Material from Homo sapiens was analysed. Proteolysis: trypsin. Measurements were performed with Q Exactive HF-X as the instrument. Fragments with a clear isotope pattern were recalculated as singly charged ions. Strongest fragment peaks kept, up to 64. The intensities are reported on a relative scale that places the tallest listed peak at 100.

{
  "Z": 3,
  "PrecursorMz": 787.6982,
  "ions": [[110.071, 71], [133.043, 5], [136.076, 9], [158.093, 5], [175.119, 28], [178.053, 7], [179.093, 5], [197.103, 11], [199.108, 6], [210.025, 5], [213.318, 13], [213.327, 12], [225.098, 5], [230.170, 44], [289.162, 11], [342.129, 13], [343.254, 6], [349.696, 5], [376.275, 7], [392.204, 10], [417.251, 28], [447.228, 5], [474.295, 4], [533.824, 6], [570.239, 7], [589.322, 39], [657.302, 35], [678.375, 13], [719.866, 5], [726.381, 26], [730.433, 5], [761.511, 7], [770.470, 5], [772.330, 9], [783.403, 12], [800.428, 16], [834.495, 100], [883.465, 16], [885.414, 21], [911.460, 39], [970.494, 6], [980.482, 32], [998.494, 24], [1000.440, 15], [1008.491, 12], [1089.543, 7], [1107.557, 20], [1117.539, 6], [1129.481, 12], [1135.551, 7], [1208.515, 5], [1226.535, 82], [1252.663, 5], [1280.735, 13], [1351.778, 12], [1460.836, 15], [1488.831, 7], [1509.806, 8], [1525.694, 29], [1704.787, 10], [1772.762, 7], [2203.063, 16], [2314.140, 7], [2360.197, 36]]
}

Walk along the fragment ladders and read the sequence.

Precursor m/z = 787.6982, charge = 3+, neutral mass = 2360.073 Da.

The y ladder begins at 19.018 (water plus a proton) and is read from the C-terminus:
y1 175.119: +156.101 = R
y? 657.302: +482.183 = a gap, left open
y? 772.330: +115.028 = D
y? 885.414: +113.084 = L/I
y? 1000.440: +115.026 = D
y? 1129.481: +129.041 = E
y? 1226.535: +97.054 = P
y? 1772.762: +546.227 = a gap, left open
Last y -> MH+ (whole peptide): 588.32 = a gap, left open

b ladder (N-terminus first), start = proton (1.007):
b1 343.254: +342.247 = L/I with the terminal +229.16
b2 474.295: +131.041 = M
b3 589.322: +115.027 = D
b4 726.381: +137.059 = H
b5 783.403: +57.022 = G
b6 911.460: +128.057 = Q
b7 998.494: +87.034 = S
b8 1135.551: +137.057 = H
b? 1704.787: +569.236 = a gap, left open

These singly charged ions give only part of the sequence: (+229.16)-LMDHGQSHPEDLD[gap 482.183]R. Mass does not tell L from I, so L stands for either.

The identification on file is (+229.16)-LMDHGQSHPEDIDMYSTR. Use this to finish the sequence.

482.183 = MYST (calculated 482.184)
Peptide mass: 2360.073 Da (calculated).

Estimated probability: 0.99
Assigned peaks: imm H (110.071); imm Y (136.076); y(1)-NH3+ (158.093); y(1)+ (175.119); internal-SH-CO (197.103); internal-SH (225.098); cleaved tag (230.170); internal-PED (342.129); b(1)+ (343.254); b(5)++ (392.204); b(6)-H2O++ (447.228); b(2)+ (474.295); internal-PEDID (570.239); b(3)+ (589.322); y(5)+ (657.302); b(4)+ (726.381); y(6)+ (772.330); b(5)+ (783.403); a(6)+ (883.465); y(7)+ (885.414); b(6)+ (911.460); a(7)+ (970.494); b(7)-H2O+ (980.482); b(7)+ (998.494); y(8)+ (1000.440); a(8)+ (1107.557); b(8)-H2O+ (1117.539); y(9)+ (1129.481); b(8)+ (1135.551); y(10)-H2O+ (1208.515); y(10)+ (1226.535); b(13)+ (1704.787); y(15)+ (1772.762)